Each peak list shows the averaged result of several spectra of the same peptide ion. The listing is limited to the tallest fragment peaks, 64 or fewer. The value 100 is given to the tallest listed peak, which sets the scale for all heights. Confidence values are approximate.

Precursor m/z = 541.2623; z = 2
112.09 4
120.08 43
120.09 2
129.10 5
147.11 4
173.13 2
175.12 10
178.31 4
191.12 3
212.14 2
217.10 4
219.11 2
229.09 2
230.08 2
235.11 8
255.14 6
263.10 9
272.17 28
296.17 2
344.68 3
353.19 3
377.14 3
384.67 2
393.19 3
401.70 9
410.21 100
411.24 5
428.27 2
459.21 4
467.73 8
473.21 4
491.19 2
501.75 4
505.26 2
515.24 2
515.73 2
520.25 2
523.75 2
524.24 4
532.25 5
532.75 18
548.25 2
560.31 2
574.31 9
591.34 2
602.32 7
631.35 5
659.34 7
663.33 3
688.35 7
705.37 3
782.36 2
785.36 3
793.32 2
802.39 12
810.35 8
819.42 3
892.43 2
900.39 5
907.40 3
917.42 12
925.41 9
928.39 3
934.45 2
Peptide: FDNNYRPR, confident, 99%
PTMs: none
Formula: C47H68N16O14
Monoisotopic mass: 1080.5101 Da
Intensity explained: 77%
Bonds covered: 7 of 7
Species: Escherichia coli
Explained peaks: immonium R-NH3 = 112.09, immonium F = 120.08, y1+ = 175.12, internal NN = 229.09, internal DN = 230.08, a2+ = 235.11, y2-NH3+ = 255.14, b2+ = 263.10, y2+ = 272.17, y4++ = 296.17, y5-NH3++ = 344.68, y5++ = 353.19, b3+ = 377.14, y6-NH3++ = 401.70, y6++ = 410.21, y3-NH3+ = 411.24, y3+ = 428.27, y7-NH3++ = 459.21, y7++ = 467.73, b4+ = 491.19, prec-H2O++ = 532.25, prec-NH3++ = 532.75, internal NNYR = 548.25, y4-NH3+ = 574.31, y4+ = 591.34, y5-NH3+ = 688.35, y5+ = 705.37, a6+ = 782.36, b6-NH3+ = 793.32, y6-NH3+ = 802.39, b6+ = 810.35, y6+ = 819.42, b7+ = 907.40, y7-NH3+ = 917.42, y7+ = 934.45

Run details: The sample under study is from Escherichia coli. Acquired with HCD fragmentation.